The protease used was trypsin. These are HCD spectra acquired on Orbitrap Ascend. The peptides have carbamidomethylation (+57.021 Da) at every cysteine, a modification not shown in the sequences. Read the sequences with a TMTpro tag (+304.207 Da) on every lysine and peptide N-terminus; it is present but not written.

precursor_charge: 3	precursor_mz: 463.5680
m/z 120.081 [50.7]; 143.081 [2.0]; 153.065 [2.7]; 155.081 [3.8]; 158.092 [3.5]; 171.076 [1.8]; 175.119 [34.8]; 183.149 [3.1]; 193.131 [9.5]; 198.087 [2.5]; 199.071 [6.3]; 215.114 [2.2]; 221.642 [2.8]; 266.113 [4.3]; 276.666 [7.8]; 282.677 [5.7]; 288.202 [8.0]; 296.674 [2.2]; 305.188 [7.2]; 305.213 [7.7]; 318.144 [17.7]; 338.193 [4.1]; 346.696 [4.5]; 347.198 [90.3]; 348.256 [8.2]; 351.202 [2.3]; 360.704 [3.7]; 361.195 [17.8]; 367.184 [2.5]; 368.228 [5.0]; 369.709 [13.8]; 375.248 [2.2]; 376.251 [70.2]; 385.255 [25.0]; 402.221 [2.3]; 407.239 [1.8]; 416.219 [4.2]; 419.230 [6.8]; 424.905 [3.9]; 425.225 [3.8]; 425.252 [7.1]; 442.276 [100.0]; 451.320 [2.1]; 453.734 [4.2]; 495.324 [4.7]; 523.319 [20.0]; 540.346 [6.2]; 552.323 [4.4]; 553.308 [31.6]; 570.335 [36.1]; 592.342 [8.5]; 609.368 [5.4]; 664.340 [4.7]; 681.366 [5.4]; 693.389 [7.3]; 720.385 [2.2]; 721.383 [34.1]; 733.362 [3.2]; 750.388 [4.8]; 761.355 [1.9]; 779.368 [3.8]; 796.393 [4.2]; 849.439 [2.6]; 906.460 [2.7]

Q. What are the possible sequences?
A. AFS[+79.9663]EQGPLR
Confidence: 99%
Competing matches: none in contention

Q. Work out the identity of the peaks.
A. y1 = 175.119; y2 = 288.202; y3 = 385.255; y3++ = 193.131; y4 = 442.276; y4++ = 221.642; y5 = 570.335; b1 = 376.251; b2 = 523.319; y1-NH3 = 158.092; y3-NH3 = 368.228; y4-NH3 = 425.252; y5-NH3 = 553.308; y6-H2O = 681.366; b3-H3PO4 = 592.342; b4-H3PO4 = 721.383; b5-H3PO4 = 849.439; b6-H3PO4 = 906.460; a1 = 348.256; a2 = 495.324; internal GP = 155.081; imm(F) = 120.081; cleaved tag = 305.213